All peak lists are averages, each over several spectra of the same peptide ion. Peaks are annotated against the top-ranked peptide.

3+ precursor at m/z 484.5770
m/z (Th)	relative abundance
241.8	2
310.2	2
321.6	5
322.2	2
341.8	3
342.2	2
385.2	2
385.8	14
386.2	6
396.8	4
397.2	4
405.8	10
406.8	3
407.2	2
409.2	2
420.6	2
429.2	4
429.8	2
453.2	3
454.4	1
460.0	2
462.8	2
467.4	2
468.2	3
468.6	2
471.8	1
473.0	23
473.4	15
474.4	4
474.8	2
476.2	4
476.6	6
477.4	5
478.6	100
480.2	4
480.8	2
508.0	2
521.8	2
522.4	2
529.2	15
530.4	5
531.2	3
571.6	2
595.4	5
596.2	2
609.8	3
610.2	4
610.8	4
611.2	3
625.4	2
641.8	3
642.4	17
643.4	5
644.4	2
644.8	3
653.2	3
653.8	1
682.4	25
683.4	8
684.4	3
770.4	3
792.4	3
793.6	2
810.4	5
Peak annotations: 310.2 [y2 +YK] | 480.2 [y4 +AV] | 595.4 [y5 +D] | 682.4 [y6 +S] | 341.8 [y6(2+)] | 810.4 [y7 +Q] | 405.8 [y7(2+)] | 529.2 [b4] | 642.4 [b5 +L] | 770.4 [b6 +Q] | 385.8 [b6(2+)] | 429.2 [b7(2+) +S] | 478.6 [parent-H2O(3+)] | 643.4 [b5 M+1] | 683.4 [y6 M+1]
Possible sequences:
#1 HVYELQSDAVYK (99%)
Formula: C66H98N16O21; Matched intensity: 57%; Backbone bonds with an ion: 6 of 11; Stretches of unproven order: H1-E4, A9-V10, Y11-K12

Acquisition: This one is from Danio rerio. Fragmentation used: CID. MS2 resolution: low (0.5 m/z tolerance).